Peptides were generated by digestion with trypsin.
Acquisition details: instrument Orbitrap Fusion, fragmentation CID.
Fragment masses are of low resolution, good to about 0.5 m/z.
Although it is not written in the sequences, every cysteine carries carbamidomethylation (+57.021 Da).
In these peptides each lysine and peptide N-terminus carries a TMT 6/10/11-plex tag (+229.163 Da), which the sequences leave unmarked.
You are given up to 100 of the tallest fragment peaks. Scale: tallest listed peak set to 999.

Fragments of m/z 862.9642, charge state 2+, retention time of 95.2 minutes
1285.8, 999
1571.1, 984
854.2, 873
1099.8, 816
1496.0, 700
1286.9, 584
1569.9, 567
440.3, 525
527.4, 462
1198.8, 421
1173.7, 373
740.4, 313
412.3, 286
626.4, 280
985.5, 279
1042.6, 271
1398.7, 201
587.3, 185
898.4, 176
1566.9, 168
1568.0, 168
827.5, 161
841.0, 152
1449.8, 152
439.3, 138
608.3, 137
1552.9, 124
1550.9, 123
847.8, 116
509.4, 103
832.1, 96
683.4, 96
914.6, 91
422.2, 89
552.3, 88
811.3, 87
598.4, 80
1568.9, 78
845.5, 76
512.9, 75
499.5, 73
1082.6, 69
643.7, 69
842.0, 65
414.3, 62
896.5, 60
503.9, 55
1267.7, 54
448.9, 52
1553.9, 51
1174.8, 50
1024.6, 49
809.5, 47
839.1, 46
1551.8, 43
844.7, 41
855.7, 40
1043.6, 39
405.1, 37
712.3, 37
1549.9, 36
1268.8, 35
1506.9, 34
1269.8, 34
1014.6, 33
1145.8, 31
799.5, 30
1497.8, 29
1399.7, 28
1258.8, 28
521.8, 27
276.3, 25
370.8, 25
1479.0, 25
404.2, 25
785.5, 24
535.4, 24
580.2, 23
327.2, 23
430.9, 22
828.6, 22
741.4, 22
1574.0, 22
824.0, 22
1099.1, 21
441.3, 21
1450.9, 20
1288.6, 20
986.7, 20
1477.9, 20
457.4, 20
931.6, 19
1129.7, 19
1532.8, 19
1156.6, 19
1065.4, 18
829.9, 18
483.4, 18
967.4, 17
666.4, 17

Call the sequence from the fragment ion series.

A neutral mass of 1723.914 Da follows from the precursor at m/z 862.9642 with charge 2+.

Start at 19.018 (water plus a proton) and follow the y series from the C-terminus:
y2 276.3: +257.3 = a gap that may be A + W, or C(+57.02) + P, or E + Q, or R + T (this step gives no order)
y3 439.3: +163.0 = Y
y4 552.3: +113.0 = L/I
y5 683.4: +131.1 = M
y6 811.3: +127.9 = Q
y7 898.4: +87.1 = S
y8 985.5: +87.1 = S
y9 1099.8: +114.3 = N
y10 1198.8: +99.0 = V
y11 1285.8: +87.0 = S
y12 1398.7: +112.9 = L/I
End of the y ladder to MH+: 326.2 = P with the terminal +229.16

b ladder (N-terminus first), start = proton (1.007):
b1 327.2: +326.2 = P with the terminal +229.16
b2 440.3: +113.1 = L/I
b3 527.4: +87.1 = S
b4 626.4: +99.0 = V
b5 740.4: +114.0 = N
b6 827.5: +87.1 = S
b7 914.6: +87.1 = S
b8 1042.6: +128.0 = Q
b9 1173.7: +131.1 = M
b11 1449.8: +276.1 = a gap that may be E + F, or E + M(+15.99), or L/I + Y (this step gives no order)
b12 1550.9: +101.1 = T
Subtract the last b ion from the whole peptide (MH+, less water): 156.0 = R

Calculated mass 1723.913 Da; matched peptide PISVNSSQMIYTR. The mass differences alone cannot distinguish L from I.

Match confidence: 99%
Ion assignments: 276.3: y2, 327.2: b1, 412.3: a2, 422.2: y3-NH3 or b2-H2O, 439.3: y3, 440.3: b2, 441.3: b2 iso1, 499.5: a3, 509.4: b3-H2O, 527.4: b3, 535.4: y4-NH3, 552.3: y4, 598.4: a4, 608.3: b4-H2O, 626.4: b4, 666.4: y5-NH3, 683.4: y5, 740.4: b5, 741.4: b5 iso1, 799.5: a6, 809.5: b6-H2O, 811.3: y6, 827.5: b6, 828.6: b6 iso1, 854.2: p-H2O^2, 896.5: b7-H2O, 898.4: y7, 914.6: b7, 985.5: y8, 986.7: y8 iso1, 1014.6: a8, 1024.6: b8-H2O, 1042.6: b8, 1043.6: b8 iso1, 1082.6: y9-NH3, 1099.8: y9, 1156.6: b9-NH3, 1173.7: b9, 1174.8: b9 iso1, 1198.8: y10, 1258.8: a10, 1267.7: y11-H2O, 1285.8: y11, 1286.9: y11 iso1, 1398.7: y12, 1399.7: y12 iso1, 1449.8: b11, 1450.9: b11 iso1, 1550.9: b12, 1551.8: b12 iso1